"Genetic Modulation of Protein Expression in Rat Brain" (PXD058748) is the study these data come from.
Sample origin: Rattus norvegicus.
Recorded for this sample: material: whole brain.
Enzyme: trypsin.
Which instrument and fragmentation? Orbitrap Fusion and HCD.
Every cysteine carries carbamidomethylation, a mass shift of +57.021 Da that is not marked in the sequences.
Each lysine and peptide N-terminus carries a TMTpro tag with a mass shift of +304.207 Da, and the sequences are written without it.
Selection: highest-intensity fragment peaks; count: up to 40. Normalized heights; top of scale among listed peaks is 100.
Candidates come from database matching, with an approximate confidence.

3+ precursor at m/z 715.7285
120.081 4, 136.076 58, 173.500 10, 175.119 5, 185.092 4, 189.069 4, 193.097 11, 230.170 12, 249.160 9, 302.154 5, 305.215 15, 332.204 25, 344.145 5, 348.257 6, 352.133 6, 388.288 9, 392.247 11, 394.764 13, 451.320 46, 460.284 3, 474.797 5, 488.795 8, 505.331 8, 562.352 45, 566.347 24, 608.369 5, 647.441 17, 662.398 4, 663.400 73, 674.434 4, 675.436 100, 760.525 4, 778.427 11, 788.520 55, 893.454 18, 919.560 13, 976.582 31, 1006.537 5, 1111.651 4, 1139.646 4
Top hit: SLGIIMGYIDDPDK (near certain, 99%)
Modifications: only the fixed ones
Formula: C84[13C]14H159N17[15N]4O29S
Share of listed intensity explained: 84%
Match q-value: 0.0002
Protein's organism: Rattus norvegicus
Residues the ladder does not order: none
Fragment ions:
ion	m/z
y1	451.32
y2	566.35
y3	663.40
y3^2	332.20
y4	778.43
y5	893.45
y6	1006.54
b1	392.25
b2	505.33
b3	562.35
b4	675.44
b5	788.52
b6	919.56
b7	976.58
b8	1139.65
a4	647.44
a5	760.53
a8	1111.65
MG internal	189.07
IMG internal	302.15
IDD internal	344.15
MGY internal	352.13
immonium Y	136.08
tag ion	305.22